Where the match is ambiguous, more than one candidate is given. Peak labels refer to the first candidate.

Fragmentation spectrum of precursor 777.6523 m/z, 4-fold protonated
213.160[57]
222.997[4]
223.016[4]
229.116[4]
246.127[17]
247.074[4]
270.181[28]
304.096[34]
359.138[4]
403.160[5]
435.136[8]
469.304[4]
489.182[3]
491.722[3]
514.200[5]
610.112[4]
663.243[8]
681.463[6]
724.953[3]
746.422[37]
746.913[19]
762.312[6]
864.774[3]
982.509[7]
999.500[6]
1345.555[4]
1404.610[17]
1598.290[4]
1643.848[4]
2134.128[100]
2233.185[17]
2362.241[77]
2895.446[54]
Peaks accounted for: [(213.160, "b2"), (229.116, "internal-VE"), (247.074, "internal-MD"), (270.181, "b3"), (304.096, "internal-GMD"), (435.136, "internal-GMDM"), (746.422, "y13²⁺"), (864.774, "y23³⁺"), (982.509, "y17²⁺"), (2134.128, "y19"), (2233.185, "y20"), (2362.241, "y21"), (2895.446, "y26")]
Sequence: LVGMDMVEVGLKNDDYREGALATQTLLR
Confidence: 0.90
Competing matches: none in contention
Elemental formula: C133H223N37O44S2 | Monoisotopic mass: 3106.5791 Da | Error: +0.3 ppm | Intensity explained: 77% | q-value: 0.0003 | Species: Nitrososphaera viennensis | Neutral mass: 3106.580 Da | Order not shown by the fragments: L1-V2, M4-D5, M6-V7, G10-L11, K12-D15, Y16-R28

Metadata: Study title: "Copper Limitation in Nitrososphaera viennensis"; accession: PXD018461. Derived from Nitrososphaera viennensis EN76. Recorded for this sample: strain: EN76; material: cells; treatment: copper limitation (TETA chelator); time: 13 days; extract: TRIzol protein extract. Cleavage enzyme: trypsin. The instrument in this experiment was Q Exactive Plus. The peak lists were processed by MaxQuant, which moves fragments of known charge to their 1+ m/z.